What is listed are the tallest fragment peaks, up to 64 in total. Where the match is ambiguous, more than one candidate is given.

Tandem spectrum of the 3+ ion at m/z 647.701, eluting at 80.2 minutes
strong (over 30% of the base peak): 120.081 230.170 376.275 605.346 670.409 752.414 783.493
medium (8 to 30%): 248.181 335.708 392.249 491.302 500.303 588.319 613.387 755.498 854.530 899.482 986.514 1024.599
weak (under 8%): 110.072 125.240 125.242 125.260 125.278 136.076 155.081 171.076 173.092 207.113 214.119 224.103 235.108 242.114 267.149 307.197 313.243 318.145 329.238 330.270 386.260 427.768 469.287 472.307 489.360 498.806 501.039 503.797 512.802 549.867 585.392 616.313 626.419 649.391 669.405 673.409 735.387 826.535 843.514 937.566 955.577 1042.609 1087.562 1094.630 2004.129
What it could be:
* (+229.16)-VGNLGLATSFFNDK(+229.16) [99%]
PTMs: a TMT 6/10/11-plex tag on the N-terminus and a TMT 6/10/11-plex tag on K14; Elemental formula: C83[13C]8H143N19[15N]2O25; Monoisotopic mass: 1940.0773 Da; Cleavages seen: 13 of 13; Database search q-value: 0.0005; Neutral mass: 1940.081 Da; Residues the ladder does not order: none
Matched peaks: 120.081 (imm F) | 155.081 (int(AT-H2O)) | 173.092 (int(AT)) | 207.113 (int(SF-CO)) | 230.170 (intact tag) | 235.108 (int(SF)) | 329.238 (b1) | 376.275 (y1) | 386.260 (b2) | 472.307 (a3) | 491.302 (y2) | 500.303 (b3) | 585.392 (a4) | 588.319 (y3-NH3) | 605.346 (y3) | 613.387 (b4) | 670.409 (b5) | 735.387 (y4-NH3) | 752.414 (y4) | 755.498 (a6) | 783.493 (b6) | 826.535 (a7) | 854.530 (b7) | 899.482 (y5) | 937.566 (b8-H2O) | 955.577 (b8) | 986.514 (y6) | 1024.599 (b9-H2O) | 1042.609 (b9) | 1087.562 (y7)

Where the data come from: The sample was taken from Gadus morhua. Juvenile male Atlantic cod were injected with the Ppar agonists WY-14,643 or GW501516 at low and high dose, or with solvent control. Liver proteomics with TMT 10-plex labelling was used to study effects on lipid metabolism. Digestion: trypsin. Mass spectrometer: Q Exactive. Fragmentation method: HCD.